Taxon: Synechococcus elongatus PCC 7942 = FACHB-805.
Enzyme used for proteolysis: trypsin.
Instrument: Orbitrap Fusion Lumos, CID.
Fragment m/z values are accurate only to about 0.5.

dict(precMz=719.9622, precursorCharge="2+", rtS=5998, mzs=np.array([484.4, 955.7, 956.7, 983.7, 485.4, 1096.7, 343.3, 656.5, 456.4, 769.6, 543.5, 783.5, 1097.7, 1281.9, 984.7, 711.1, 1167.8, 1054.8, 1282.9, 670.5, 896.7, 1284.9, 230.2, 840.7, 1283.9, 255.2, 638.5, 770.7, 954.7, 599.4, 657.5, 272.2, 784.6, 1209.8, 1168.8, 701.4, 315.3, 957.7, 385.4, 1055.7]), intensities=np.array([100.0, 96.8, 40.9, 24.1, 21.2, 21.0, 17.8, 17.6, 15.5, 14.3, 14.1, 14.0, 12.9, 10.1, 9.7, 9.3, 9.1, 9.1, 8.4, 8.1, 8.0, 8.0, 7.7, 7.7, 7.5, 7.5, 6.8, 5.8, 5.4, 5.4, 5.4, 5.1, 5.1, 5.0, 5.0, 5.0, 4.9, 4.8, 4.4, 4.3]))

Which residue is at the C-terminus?
R, arginine.

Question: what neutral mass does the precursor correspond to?
Neutral mass: 1437.910 Da; formula: (m/z − 1.00728) × 2.

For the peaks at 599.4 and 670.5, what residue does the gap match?
The step is 71.1; alanine (A) has residue mass 71.0 and matches it.

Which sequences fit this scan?
[TMT6plex]-LLSILADVLPR (confidence 99%)

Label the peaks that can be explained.
- y2-NH3, 255.2
- y2, 272.2
- a1, 315.3
- b1, 343.3
- y3, 385.4
- b2, 456.4
- y4, 484.4
- y4 M+1, 485.4
- b3, 543.5
- y5, 599.4
- b4-H2O, 638.5
- b4, 656.5
- b4 M+1, 657.5
- y6, 670.5
- p-H2O²⁺, 711.1
- b5, 769.6
- b5 M+1, 770.7
- y7, 783.5
- y7 M+1, 784.6
- b6, 840.7
- y8, 896.7
- b7, 955.7
- b7 M+1, 956.7
- y9, 983.7
- y9 M+1, 984.7
- b8, 1054.8
- b8 M+1, 1055.7
- y10, 1096.7
- y10 M+1, 1097.7
- b9, 1167.8
- b9 M+1, 1168.8

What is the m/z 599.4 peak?
The ion y5 accounts for m/z 599.4: the last 5 residues (DVLPR), charge 1+.

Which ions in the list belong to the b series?
b1, b2, b3, b4, b5, b6, b7, b8 and b9.

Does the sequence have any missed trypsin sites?
No.